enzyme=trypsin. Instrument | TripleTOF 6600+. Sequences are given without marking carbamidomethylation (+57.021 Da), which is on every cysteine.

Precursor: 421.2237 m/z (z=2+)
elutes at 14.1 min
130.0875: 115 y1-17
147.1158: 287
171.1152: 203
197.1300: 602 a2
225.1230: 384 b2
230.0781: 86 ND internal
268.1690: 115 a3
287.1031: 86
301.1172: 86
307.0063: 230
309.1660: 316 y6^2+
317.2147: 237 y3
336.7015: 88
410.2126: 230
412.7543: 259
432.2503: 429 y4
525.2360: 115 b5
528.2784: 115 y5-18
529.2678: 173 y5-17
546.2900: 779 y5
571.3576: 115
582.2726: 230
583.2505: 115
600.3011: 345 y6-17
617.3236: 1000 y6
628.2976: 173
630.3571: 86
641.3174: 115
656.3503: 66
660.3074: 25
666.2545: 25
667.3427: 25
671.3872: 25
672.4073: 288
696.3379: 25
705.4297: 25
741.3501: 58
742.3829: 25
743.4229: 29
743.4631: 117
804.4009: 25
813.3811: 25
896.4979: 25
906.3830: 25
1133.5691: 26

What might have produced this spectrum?
(-17.03)-QLANDGIK
Confidence: fairly confident, 95%
Other contenders: none found

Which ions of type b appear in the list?
b2 and b5.

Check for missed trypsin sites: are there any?
No.

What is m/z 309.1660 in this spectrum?
The m/z 309.1660 peak is y6^2+, meaning the last 6 residues (ANDGIK), charge 2+.

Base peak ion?
At m/z 617.3236 the ion is y6, which denotes the last 6 residues (ANDGIK), charge 1+.